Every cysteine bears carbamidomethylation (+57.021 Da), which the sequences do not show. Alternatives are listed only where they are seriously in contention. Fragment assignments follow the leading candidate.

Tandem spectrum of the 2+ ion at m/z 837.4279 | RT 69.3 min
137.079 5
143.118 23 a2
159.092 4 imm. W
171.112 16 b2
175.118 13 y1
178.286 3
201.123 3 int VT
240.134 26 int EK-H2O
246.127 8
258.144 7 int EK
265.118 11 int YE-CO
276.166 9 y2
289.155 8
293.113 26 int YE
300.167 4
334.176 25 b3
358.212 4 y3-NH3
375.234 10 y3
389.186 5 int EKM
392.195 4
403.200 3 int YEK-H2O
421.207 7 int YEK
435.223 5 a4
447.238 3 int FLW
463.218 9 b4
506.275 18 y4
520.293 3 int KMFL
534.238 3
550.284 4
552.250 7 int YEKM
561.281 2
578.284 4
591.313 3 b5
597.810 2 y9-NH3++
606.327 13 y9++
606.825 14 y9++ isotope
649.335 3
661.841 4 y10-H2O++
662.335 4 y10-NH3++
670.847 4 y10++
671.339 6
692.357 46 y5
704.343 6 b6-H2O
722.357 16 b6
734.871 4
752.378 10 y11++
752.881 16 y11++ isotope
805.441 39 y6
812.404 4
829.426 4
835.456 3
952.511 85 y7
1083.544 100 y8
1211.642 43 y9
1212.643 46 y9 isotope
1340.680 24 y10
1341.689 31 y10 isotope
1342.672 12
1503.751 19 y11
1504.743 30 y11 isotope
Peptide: AVYEKMFLWMVTR (prob. 99%)
PTMs: none | Elemental formula: C79H120N18O18S2 | Calculated mass: 1672.8469 Da | Mass error: -3.4 ppm | Precursor neutral mass: 1672.841 Da | Stretches of unproven order: A1-V2

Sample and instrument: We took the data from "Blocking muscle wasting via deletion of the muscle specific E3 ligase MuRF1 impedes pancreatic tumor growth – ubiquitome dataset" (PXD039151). Derived from Mus musculus. Sample details: material: tibialis anterior muscle (pooled); extract: diGly (K-ε-GG) ubiquitin remnant peptide enrichment. The peptides result from digestion with trypsin. For these measurements the instrument was Orbitrap Fusion Lumos and fragmentation was done by HCD.